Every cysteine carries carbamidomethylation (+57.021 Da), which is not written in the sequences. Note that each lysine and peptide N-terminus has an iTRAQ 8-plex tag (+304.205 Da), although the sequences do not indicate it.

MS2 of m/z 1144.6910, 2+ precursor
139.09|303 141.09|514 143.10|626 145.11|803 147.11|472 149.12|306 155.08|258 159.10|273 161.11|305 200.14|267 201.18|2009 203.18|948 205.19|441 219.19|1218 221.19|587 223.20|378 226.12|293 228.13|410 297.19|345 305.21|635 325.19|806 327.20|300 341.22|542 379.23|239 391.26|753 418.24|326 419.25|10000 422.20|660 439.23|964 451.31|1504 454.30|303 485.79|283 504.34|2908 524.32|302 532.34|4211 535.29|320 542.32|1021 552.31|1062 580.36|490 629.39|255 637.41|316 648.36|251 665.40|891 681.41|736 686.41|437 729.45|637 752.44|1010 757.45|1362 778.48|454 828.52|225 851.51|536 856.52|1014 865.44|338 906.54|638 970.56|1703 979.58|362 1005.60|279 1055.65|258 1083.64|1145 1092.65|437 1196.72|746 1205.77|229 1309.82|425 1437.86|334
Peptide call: NLPGAVNLLLQVATEK, very strong
Modified residues: only the fixed ones
Chemical formula: C89[13C]14H178N26[15N]2O29
Calculated mass: 2287.3725 Da
Error: -2.2 ppm
Source protein: Importin N-terminal domain-containing protein (PHATRDRAFT_26387, B7FVE6)
Location: 33-48
Organism: Phaeodactylum tricornutum
Measured neutral mass: 2287.367 Da
Residues the ladder does not order: none
Fragment annotation: int(PG) 155.08, int(NL-CO) 200.14, int(PGA) 226.12, int(NL) 228.13, cleaved tag 305.21, int(PGAV) 325.19, int(VNL) 327.20, int(NLL) 341.22, a1 391.26, b1 419.25, int(PGAVN) 439.23, y1 451.31, a2 504.34, b2 532.34, int(PGAVNL) 552.31, y2 580.36, b3 629.39, y3 681.41, b4 686.41, a5 729.45, y4 752.44, b5 757.45, a6 828.52, y5 851.51, b6 856.52, b7 970.56, y6 979.58, a8 1055.65, b8 1083.64, y7 1092.65, b9 1196.72, b10 1309.82, b11 1437.86

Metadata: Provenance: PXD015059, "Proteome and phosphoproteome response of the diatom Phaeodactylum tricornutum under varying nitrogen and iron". The sample was taken from Phaeodactylum tricornutum. Conditions of this sample: material: cells. Digestion of the proteins employed trypsin. Spectrometer: LTQ Orbitrap Velos.